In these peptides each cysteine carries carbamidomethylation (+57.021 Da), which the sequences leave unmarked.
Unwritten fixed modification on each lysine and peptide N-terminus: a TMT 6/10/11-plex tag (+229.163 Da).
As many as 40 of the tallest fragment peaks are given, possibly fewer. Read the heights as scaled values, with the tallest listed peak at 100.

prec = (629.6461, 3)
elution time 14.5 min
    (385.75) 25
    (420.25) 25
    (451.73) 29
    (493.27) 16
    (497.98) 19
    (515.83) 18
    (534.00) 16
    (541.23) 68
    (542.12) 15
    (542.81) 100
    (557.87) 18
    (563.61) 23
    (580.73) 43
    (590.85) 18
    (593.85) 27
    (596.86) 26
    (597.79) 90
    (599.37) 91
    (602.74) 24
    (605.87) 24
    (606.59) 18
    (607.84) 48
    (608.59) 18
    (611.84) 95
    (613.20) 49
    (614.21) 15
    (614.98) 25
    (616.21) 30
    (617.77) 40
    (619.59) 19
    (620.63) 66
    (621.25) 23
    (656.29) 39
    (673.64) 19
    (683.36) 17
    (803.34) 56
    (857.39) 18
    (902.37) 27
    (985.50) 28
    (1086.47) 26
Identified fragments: y5 541.23, y6 656.29, y7 803.34, y8 902.37, y8^2 451.73, y9^2 515.83, y11^2 602.74, b4 683.36, b6 857.39, b7 985.50, b7^2 493.27, b8^2 542.81, b9^2 616.21, b10^2 673.64, y11-H2O^2 593.85, y5 13C 542.12
What it could be:
1) NPNQSSQVM(+15.99)DPPTAR, strong, 90%
Modifications: oxidation on M9 | Precursor error: +0.5 ppm | Explained intensity: 38% | Protein's organism: Homo sapiens | Observed mass: 1885.916 Da | Order not shown by the fragments: N1-Q4, P11-R15

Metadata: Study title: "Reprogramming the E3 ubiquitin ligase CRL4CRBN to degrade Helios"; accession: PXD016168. Sample: Homo sapiens. For digestion, trypsin was used. MS/MS on Orbitrap Fusion Lumos, fragmentation by CID. Fragment tolerance: 0.5 m/z.